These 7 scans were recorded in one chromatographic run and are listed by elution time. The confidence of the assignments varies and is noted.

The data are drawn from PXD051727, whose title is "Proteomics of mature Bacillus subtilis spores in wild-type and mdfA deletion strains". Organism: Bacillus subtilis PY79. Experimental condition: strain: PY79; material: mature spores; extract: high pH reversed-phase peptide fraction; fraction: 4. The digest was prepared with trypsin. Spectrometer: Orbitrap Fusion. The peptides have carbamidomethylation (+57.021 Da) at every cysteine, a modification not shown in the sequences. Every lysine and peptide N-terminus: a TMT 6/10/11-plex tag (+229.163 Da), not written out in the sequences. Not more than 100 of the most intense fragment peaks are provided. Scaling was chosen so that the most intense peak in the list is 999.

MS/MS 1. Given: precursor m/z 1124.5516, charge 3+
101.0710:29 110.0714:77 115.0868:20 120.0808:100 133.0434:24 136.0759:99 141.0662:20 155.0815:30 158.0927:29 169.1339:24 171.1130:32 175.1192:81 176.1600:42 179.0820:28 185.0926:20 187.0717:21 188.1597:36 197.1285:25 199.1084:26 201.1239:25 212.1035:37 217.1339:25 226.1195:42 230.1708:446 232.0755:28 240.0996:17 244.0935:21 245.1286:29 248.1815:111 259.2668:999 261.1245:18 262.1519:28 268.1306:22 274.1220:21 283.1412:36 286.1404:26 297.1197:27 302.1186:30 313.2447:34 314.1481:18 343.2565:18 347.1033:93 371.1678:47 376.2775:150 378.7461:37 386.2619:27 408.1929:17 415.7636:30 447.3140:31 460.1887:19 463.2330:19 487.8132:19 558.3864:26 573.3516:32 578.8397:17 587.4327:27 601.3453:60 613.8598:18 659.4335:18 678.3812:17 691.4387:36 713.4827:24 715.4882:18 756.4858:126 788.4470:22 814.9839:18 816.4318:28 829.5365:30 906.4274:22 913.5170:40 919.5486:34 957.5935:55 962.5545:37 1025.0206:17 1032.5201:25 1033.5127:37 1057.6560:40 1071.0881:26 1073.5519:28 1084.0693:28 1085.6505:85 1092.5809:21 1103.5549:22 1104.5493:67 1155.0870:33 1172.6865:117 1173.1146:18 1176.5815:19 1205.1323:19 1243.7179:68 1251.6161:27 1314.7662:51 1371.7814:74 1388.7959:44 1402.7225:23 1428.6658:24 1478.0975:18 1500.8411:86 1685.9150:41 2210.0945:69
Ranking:
- KQNQQSAAGQ[+0.9840]GQFGTEFASETDAQQVR via the M+1 peak, uncertain, 60%
- KQNQQSAAGQGQ[+0.9840]FGTEFASETDAQQVR via the M+1 peak, outside chance, 15%
- KQNQQSAAGQ[+0.9840]GQ[+0.9840]FGTEFASETDAQQVR, outside chance, 10%
Either deamidation, or the instrument picked a heavier isotope.
Peak identities for the first candidate:
- 101.0710: immonium Q
- 120.0808: immonium F
- 158.0927: y1-NH3+
- 175.1192: y1+
- 230.1708: intact tag
- 244.0935: int(GQ[+0.9840]G)
- 371.1678: int(QNQ)
- 587.4327: b1+
- 601.3453: y5+
- 613.8598: b7-NH3++
- 715.4882: b2+
- 829.5365: b3+
- 957.5935: b4+
- 1033.5127: y9+
- 1057.6560: a5+
- 1085.6505: b5+
- 1104.5493: y10+
- 1172.6865: b6+
- 1243.7179: b7+
- 1251.6161: y11+
- 1314.7662: b8+
- 1371.7814: b9+
- 1500.8411: b10+
- 1685.9150: b12+

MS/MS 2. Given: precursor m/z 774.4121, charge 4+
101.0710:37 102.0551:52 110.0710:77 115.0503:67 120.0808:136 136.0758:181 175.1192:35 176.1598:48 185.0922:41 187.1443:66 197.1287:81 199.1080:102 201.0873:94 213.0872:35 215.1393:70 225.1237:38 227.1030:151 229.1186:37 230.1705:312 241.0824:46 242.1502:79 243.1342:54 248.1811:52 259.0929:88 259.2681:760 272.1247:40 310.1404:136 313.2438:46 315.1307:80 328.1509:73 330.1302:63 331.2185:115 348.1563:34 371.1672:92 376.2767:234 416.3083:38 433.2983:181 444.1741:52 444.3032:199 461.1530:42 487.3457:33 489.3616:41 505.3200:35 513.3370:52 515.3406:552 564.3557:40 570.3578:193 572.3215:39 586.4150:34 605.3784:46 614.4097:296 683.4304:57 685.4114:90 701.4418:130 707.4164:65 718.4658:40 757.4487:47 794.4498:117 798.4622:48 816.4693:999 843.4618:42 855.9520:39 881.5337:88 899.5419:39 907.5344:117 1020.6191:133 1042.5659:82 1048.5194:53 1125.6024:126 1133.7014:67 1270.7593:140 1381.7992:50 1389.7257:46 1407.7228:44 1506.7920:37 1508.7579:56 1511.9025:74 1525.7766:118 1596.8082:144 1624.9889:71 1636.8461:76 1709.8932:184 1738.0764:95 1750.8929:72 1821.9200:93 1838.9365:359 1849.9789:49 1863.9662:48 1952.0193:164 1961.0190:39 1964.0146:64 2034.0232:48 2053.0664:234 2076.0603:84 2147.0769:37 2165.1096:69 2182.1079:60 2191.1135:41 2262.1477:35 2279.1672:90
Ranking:
- TIAVSDPETIELAIQTLKEENDNA, carrying a sodium ion in place of a proton (+21.982 Da) at an undetermined site, probable, 90%
Peak identities:
- 101.0710: immonium Q
- 102.0551: immonium E
- 185.0922: int(DP-CO)
- 187.1443: int(TI-CO)
- 197.1287: int(TI-H2O)
- 199.1080: int(PE-CO)
- 213.0872: int(DP)
- 215.1393: int(TI)
- 225.1237: int(IE-H2O)
- 227.1030: int(PE)
- 230.1705: intact tag
- 242.1502: int(IQ)
- 243.1342: int(IE)
- 310.1404: int(PET-H2O)
- 328.1509: int(PET)
- 331.2185: b1+
- 416.3083: a2+
- 444.3032: b2+
- 487.3457: a3+
- 515.3406: b3+
- 586.4150: a4+
- 614.4097: b4+
- 683.4304: b5-H2O+
- 701.4418: b5+
- 798.4622: b6-H2O+
- 816.4693: b6+
- 1042.5659: b8+
- 1125.6024: b9-H2O+
- 1508.7579: y11-NH3+
- 1525.7766: y11+
- 1596.8082: y12+
- 1709.8932: y13+
- 1821.9200: y14-NH3+
- 1838.9365: y14+
- 1952.0193: y15+
- 2053.0664: y16+
- 2182.1079: y17+
- 2262.1477: y18-NH3+
- 2279.1672: y18+

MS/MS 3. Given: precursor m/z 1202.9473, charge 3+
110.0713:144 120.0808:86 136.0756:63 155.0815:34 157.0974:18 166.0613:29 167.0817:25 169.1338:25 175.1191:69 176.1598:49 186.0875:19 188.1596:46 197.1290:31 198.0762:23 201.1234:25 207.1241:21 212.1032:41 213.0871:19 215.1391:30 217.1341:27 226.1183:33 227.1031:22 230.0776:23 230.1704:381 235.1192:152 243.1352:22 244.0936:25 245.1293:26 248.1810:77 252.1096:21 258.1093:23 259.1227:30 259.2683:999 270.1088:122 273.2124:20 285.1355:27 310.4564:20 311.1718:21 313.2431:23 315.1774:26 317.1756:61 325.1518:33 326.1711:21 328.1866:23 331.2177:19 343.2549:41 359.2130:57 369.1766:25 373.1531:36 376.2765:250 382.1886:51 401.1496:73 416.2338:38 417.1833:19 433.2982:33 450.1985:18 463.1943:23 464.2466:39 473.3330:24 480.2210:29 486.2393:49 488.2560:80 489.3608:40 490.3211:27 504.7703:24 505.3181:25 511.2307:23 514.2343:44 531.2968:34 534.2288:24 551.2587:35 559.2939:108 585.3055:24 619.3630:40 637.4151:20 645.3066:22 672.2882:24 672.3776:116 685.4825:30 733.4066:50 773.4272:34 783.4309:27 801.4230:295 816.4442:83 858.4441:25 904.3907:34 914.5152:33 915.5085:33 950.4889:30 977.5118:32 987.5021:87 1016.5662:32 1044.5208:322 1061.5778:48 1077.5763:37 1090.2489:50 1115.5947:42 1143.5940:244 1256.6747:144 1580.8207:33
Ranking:
- EEALEWGVLPGDMIVPHFEFTVM[+15.9949]NNEK via the M+1 peak, favoured, 70%
- EEALEWGVLPGDM[+15.9949]IVPHFEFTVMNNEK via the M+1 peak, outside chance, 25%
Too few site-determining ions to place the modification firmly.
Peak identities for the first candidate:
- 110.0713: immonium H
- 120.0808: immonium F
- 230.1704: intact tag
- 270.1088: int(PGD)
- 331.2177: a1+
- 359.2130: b1+
- 373.1531: int(EWG)
- 376.2765: y1+
- 382.1886: int(PHF)
- 401.1496: int(PGDM)
- 417.1833: int(GDMI)
- 486.2393: int(LEWG)
- 488.2560: b2+
- 505.3181: y2+
- 511.2307: int(PHFE)
- 514.2343: int(PGDMI)
- 531.2968: a3+
- 559.2939: b3+
- 619.3630: y3+
- 672.3776: b4+
- 733.4066: y4+
- 773.4272: a5+
- 801.4230: b5+
- 816.4442: y5-CH4SO+
- 915.5085: y6-CH4SO+
- 987.5021: b6+
- 1016.5662: y7-CH4SO+
- 1044.5208: b7+
- 1115.5947: a8+
- 1143.5940: b8+
- 1256.6747: b9+

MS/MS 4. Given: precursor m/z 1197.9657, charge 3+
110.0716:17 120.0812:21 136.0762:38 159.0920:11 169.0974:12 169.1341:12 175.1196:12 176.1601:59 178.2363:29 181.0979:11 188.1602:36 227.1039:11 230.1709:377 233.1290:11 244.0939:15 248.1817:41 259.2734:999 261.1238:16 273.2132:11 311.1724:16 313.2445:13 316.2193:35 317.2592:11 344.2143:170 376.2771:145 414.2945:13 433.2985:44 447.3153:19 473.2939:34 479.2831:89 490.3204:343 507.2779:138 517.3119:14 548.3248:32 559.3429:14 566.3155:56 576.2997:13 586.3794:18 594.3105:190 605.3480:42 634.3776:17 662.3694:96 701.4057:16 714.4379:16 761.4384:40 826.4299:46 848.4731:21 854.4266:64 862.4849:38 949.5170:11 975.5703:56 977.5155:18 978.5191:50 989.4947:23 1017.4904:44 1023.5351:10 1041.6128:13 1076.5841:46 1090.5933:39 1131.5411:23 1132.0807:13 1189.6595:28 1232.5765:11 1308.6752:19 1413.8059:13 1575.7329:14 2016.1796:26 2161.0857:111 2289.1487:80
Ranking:
- NYSPYYNTIDDLKDQIVDLTVGN[+0.9840]NK via the M+1 peak, probable, 90%
Modified residues: deamidation on N23
Bonds covered: 20 of 24
Peak identities:
- 136.0762: immonium Y
- 230.1709: intact tag
- 233.1290: int(PY-CO)
- 244.0939: int(DQ)
- 261.1238: int(PY)
- 316.2193: a1+
- 344.2143: b1+
- 376.2771: y1+
- 473.2939: y2-NH3+
- 479.2831: a2+
- 490.3204: y2+
- 507.2779: b2+
- 566.3155: a3+
- 576.2997: b3-H2O+
- 586.3794: int(DLK)
- 594.3105: b3+
- 605.3480: y3+
- 662.3694: y4+
- 701.4057: int(DDLK)
- 714.4379: int(LKDQ)
- 761.4384: y5+
- 826.4299: a5+
- 854.4266: b5+
- 862.4849: y6+
- 975.5703: y7+
- 989.4947: a6+
- 1017.4904: b6+
- 1023.5351: b13++
- 1090.5933: y8+
- 1131.5411: b7+
- 1189.6595: y9+
- 1232.5765: b8+
- 1308.6752: b18++
- 1575.7329: b11+
- 2016.1796: y14+
- 2161.0857: b14+
- 2289.1487: b15+

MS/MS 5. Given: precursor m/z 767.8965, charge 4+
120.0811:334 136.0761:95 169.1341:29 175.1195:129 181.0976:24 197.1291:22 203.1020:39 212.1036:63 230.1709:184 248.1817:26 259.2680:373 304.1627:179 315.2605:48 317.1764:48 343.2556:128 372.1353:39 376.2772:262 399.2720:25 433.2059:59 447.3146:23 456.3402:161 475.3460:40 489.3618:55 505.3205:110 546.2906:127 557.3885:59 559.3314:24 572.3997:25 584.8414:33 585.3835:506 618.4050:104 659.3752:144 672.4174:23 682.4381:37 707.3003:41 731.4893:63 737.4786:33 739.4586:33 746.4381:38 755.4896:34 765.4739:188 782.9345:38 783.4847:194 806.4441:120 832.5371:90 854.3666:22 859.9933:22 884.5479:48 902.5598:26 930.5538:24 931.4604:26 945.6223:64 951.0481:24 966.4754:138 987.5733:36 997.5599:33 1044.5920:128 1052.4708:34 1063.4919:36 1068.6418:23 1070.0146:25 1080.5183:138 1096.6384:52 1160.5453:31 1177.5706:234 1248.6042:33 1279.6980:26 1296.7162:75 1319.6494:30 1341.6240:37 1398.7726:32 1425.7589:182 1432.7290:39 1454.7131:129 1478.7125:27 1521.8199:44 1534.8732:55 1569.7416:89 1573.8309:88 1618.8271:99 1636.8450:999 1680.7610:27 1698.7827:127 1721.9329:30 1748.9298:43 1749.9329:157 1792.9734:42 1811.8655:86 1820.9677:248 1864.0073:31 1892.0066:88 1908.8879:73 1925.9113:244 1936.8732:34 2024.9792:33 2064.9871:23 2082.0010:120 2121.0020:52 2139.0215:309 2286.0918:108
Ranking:
- LLEPTFGGVNLEDIAAPNCFIIEER + a sodium ion in place of a proton (+21.982 Da) (site open), probable, 90%
Peak identities:
- 120.0811: immonium F
- 175.1195: y1+
- 212.1036: int(PN)
- 230.1709: intact tag
- 304.1627: y2+
- 315.2605: a1+
- 343.2556: b1+
- 372.1353: int(PNC)
- 433.2059: y3+
- 456.3402: b2+
- 546.2906: y4+
- 557.3885: a3+
- 585.3835: b3+
- 659.3752: y5+
- 682.4381: b4+
- 755.4896: a5+
- 765.4739: b5-H2O+
- 783.4847: b5+
- 806.4441: y6+
- 902.5598: a6+
- 930.5538: b6+
- 966.4754: y7+
- 987.5733: b7+
- 1044.5920: b8+
- 1063.4919: y8-NH3+
- 1070.0146: y19++
- 1080.5183: y8+
- 1160.5453: y9-NH3+
- 1177.5706: y9+
- 1248.6042: y10+
- 1319.6494: y11+
- 1432.7290: y12+
- 1569.7416: y13+
- 1618.8271: b13-H2O+
- 1636.8450: b13+
- 1680.7610: y14-H2O+
- 1698.7827: y14+
- 1721.9329: a14+
- 1749.9329: b14+
- 1792.9734: a15+
- 1811.8655: y15+
- 1820.9677: b15+
- 1864.0073: a16+
- 1892.0066: b16+
- 1908.8879: y16-NH3+
- 1925.9113: y16+
- 2024.9792: y17+
- 2064.9871: y18-NH3+
- 2082.0010: y18+
- 2121.0020: y19-H2O+
- 2139.0215: y19+
- 2286.0918: y20+

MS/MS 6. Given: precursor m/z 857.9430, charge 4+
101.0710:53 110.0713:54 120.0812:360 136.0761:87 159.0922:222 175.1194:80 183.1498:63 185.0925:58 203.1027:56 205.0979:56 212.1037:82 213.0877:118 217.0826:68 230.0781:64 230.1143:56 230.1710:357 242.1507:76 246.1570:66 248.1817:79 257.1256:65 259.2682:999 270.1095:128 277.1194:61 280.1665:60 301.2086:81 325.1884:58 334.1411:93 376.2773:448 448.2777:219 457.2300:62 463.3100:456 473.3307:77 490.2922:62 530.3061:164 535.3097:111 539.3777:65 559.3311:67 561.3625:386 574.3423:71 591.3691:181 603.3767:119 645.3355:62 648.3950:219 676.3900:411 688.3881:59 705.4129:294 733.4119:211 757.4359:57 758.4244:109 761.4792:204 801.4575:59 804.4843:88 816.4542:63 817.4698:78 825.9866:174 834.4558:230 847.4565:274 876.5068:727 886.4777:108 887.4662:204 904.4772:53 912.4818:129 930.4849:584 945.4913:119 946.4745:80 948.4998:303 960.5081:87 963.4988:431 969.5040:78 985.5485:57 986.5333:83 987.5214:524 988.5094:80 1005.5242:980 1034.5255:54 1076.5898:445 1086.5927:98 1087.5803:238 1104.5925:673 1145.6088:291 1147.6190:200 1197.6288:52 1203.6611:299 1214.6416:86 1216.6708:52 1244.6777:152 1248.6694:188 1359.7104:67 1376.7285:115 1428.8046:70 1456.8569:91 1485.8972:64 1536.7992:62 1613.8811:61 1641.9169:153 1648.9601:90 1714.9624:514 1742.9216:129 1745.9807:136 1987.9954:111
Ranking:
- AFIN[+0.9840]GNTGVVFGEWSEIQTAIEENQSK via the M+1 peak, probable, 90%
Modified residues: deamidation on N4
Bonds covered: 21 of 26
Peak identities:
- 101.0710: immonium Q
- 120.0812: immonium F
- 159.0922: immonium W
- 205.0979: int(FG)
- 212.1037: int(QT-H2O)
- 217.0826: int(SE)
- 230.1143: int(QT)
- 230.1710: intact tag
- 242.1507: int(IQ)
- 301.2086: b1+
- 334.1411: int(FGE)
- 376.2773: y1+
- 448.2777: b2+
- 463.3100: y2+
- 561.3625: b3+
- 574.3423: y3-NH3+
- 591.3691: y3+
- 648.3950: a4+
- 676.3900: b4+
- 688.3881: y4-NH3+
- 705.4129: y4+
- 733.4119: b5+
- 834.4558: y5+
- 847.4565: b6+
- 930.4849: b7-H2O+
- 945.4913: y6-H2O+
- 948.4998: b7+
- 963.4988: y6+
- 987.5214: b8-H2O+
- 1005.5242: b8+
- 1076.5898: y7+
- 1086.5927: b9-H2O+
- 1104.5925: b9+
- 1147.6190: y8+
- 1203.6611: b10+
- 1248.6694: y9+
- 1359.7104: y10-NH3+
- 1376.7285: y10+
- 1536.7992: b13+

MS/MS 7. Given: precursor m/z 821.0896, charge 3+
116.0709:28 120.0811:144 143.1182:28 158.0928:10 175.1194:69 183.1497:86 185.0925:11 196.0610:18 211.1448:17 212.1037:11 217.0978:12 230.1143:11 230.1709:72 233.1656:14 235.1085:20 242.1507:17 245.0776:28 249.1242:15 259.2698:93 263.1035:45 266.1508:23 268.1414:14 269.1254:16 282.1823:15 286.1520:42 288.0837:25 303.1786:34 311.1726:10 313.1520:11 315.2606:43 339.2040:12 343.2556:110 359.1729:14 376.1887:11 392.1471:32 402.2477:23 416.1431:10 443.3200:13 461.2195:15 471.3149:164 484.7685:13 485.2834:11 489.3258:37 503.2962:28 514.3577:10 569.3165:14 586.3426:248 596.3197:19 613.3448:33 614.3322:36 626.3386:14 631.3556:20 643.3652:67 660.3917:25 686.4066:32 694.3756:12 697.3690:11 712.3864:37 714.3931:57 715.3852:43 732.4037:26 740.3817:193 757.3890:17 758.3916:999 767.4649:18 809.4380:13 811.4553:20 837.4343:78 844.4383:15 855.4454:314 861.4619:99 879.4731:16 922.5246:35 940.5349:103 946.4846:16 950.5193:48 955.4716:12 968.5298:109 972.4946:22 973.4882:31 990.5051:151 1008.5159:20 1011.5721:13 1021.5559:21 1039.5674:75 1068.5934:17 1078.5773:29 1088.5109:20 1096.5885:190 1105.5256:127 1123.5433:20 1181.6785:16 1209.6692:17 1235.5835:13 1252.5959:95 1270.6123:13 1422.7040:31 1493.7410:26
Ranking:
- IQN[-17.0265]GDPIAGLFDEFTQTVQR, favoured, 70%
Peak identities:
- 120.0811: immonium F
- 158.0928: y1-NH3+
- 175.1194: y1+
- 230.1709: intact tag
- 242.1507: int(IAG)
- 282.1823: int(PIA)
- 286.1520: y2-NH3+
- 303.1786: y2+
- 315.2606: a1+
- 339.2040: int(PIAG)
- 343.2556: b1+
- 376.1887: int(LFD)
- 392.1471: int(FDE)
- 402.2477: y3+
- 443.3200: a2+
- 471.3149: b2+
- 485.2834: y4-H2O+
- 503.2962: y4+
- 613.3448: y5-H2O+
- 614.3322: y5-NH3+
- 631.3556: y5+
- 712.3864: a5+
- 714.3931: y6-H2O+
- 732.4037: y6+
- 740.3817: b5+
- 809.4380: a6+
- 837.4343: b6+
- 879.4731: y7+
- 922.5246: a7+
- 950.5193: b7+
- 990.5051: y8-H2O+
- 1008.5159: y8+
- 1021.5559: b8+
- 1078.5773: b9+
- 1105.5256: y9-H2O+
- 1123.5433: y9+
- 1252.5959: y10-H2O+
- 1270.6123: y10+
- 1422.7040: y12-H2O+
- 1493.7410: y13-H2O+